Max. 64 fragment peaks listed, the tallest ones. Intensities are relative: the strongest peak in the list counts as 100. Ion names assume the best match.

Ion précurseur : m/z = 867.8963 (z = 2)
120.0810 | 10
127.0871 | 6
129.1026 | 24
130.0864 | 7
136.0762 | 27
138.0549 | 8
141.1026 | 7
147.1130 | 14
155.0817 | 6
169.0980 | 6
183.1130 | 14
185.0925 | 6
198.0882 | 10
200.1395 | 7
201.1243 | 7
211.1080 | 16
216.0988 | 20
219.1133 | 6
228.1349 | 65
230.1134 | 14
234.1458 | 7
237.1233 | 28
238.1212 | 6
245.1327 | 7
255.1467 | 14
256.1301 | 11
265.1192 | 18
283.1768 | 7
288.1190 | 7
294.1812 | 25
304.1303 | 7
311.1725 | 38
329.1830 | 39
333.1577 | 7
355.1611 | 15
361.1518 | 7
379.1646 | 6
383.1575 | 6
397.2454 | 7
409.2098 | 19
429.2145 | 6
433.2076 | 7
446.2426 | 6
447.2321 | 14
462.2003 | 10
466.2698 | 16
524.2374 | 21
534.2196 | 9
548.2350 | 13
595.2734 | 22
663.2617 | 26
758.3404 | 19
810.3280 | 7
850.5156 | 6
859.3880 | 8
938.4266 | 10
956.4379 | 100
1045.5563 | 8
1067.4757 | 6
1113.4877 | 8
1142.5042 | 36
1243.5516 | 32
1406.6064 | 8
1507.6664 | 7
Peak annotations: 956.44 = y8 | 228.13 = b2 | 329.18 = b3 | 311.17 = b3-18 | 1142.50 = y10 | 1243.55 = y11 | 237.12 = int(TY-28) | 136.08 = imm Y | 663.26 = int(PTYADD) | 294.18 = y2 | 129.10 = y1-18 | 595.27 = y5 | 524.24 = y4 | 216.10 = int(NT) | 758.34 = y6 | 409.21 = y3 | 265.12 = int(TY) | 211.11 = b2-17 | 147.11 = y1 | 548.24 = int(PTYAD) | 938.43 = y8-18 | 198.09 = int(NT-18) | 120.08 = imm F | 1406.61 = y12 | 859.39 = y7 | 130.09 = y1-17 | 433.21 = int(PTYA) | 361.15 = int(NTY-18) | 288.12 = int(TGE) | 1507.67 = y13 | 200.14 = a2 | 1067.48 = y9-18 | 379.16 = int(NTY)
Likeliest peptide: INTYTGEPTYADDFK (prob. 99%)
Calculated mass: 1733.7784 Da
Matched intensity: 73%
Backbone bonds with an ion: 12 of 14
Cleavage: one end was not made by the enzyme
Order taken from the database: I1-N2, G6-E7

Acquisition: The digestion used trypsin. The fragmentation method was HCD, and the measurements were made on Q Exactive HF.